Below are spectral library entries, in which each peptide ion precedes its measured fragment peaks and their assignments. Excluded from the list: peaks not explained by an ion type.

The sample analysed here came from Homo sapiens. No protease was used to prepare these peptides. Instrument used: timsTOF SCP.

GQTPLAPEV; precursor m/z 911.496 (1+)
282.181=668 PLA internal, 344.182=1571 y3, 379.240=282 PLAP internal, 415.220=1410 y4, 508.279=833 PLAPE internal, 540.312=581 a6, 550.299=4482 b6-H2O, 568.311=9999 b6,
625.355=5502 y6, 726.406=949 y7, 794.414=859 b8, 893.483=748 p-H2O
Probability correct: 98%

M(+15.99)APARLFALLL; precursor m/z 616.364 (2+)
245.189=392 y2, 358.277=109 y3, 576.375=153 y5, 607.357=248 p-H2O^2, 656.372=388 b6, 803.427=991 b7, 846.474=105 a8, 874.467=5898 b8,
916.589=150 y8, 923.544=187 b9-CH4SO, 959.561=1548 a9, 987.553=9999 b9, 1013.656=1764 y9, 1036.639=318 b10-CH4SO, 1072.634=682 a10, 1100.638=3698 b10,
1231.725=3828 p
Probability correct: 99%

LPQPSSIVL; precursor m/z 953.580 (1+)
339.209=1393 b3, 385.215=1988 PSSI internal, 484.276=5786 PSSIV internal, 523.283=1583 b5, 592.310=2218 b6-H2O, 610.323=6699 b6, 615.374=8642 y6, 705.393=2741 b7-H2O,
723.406=9999 b7, 743.436=1506 y7, 822.472=7446 b8, 936.526=4431 p-NH3
Probability correct: 99%

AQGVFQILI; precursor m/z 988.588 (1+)
257.126=3012 b3, 328.199=2907 a4, 356.195=3940 b4, 375.206=1254 VFQ internal, 389.221=5273 FQI internal, 432.226=3591 QGVF internal, 475.265=2157 a5, 486.243=1249 b5-NH3,
502.302=1954 FQIL internal, 503.267=3584 b5, 603.322=1782 a6, 614.293=4929 b6-NH3, 631.318=9999 b6, 716.411=4128 a7, 726.392=1172 b7-H2O, 727.383=3086 b7-NH3,
744.403=7953 b7, 857.491=1670 b8
Probability correct: 95%

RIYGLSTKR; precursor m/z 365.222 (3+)
242.199=437 a2, 246.150=653 y4^2, 270.193=204 b2, 303.208=928 y2, 404.263=2204 y3, 433.259=630 b3, 460.264=242 b8^2, 462.283=1329 a4,
469.281=393 y8^2, 473.259=1539 b4-NH3, 474.273=337 y4-NH3, 490.279=6567 b4, 491.295=9999 y4, 575.368=1061 a5, 586.348=472 b5-NH3, 603.362=3239 b5,
661.399=790 y6, 672.394=448 b6-H2O, 690.398=366 b6, 1093.648=9237 p
Probability correct: 99%